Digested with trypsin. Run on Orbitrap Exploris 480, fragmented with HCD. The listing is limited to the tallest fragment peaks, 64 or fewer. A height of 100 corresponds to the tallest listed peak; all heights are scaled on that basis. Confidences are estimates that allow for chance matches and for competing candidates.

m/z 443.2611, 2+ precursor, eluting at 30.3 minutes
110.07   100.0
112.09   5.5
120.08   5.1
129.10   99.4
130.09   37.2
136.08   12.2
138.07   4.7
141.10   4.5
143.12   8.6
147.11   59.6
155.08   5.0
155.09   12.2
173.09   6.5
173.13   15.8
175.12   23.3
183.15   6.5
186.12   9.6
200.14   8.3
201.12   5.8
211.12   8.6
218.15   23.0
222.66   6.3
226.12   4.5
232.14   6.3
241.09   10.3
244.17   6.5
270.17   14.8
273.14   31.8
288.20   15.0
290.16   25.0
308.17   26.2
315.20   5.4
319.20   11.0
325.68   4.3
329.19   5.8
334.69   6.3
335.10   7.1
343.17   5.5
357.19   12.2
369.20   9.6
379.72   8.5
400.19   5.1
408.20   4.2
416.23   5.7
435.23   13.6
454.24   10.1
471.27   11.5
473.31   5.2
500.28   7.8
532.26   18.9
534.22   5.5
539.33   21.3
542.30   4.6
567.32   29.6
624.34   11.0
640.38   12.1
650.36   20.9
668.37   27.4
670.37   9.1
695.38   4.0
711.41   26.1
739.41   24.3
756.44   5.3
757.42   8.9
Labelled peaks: y1 +K at 147.11; y2 +A at 218.15; y3 +T at 319.20; b3 +ARE at 357.19; b4 +P at 454.24; b5 +I at 567.32; b6 +T at 668.37; b6 2+ at 334.69; b7 +A at 739.41; y1-H2O at 129.10; y1-NH3 at 130.09; y2-H2O at 200.14; y2-NH3 at 201.12; b2-NH3 at 211.12; b6-H2O at 650.36; b6-H2O 2+ at 325.68; a3 at 329.19; a5 at 539.33; a6 at 640.38; a7 at 711.41; imm. R-NH3 at 112.09
Suggested sequence: AREPITAK
Confidence: firm, 99%
Calculated monoisotopic mass: 884.5080 Da; Intensity explained: 47%; Cleavages seen: 5 of 7; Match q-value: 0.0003; Observed mass: 884.508 Da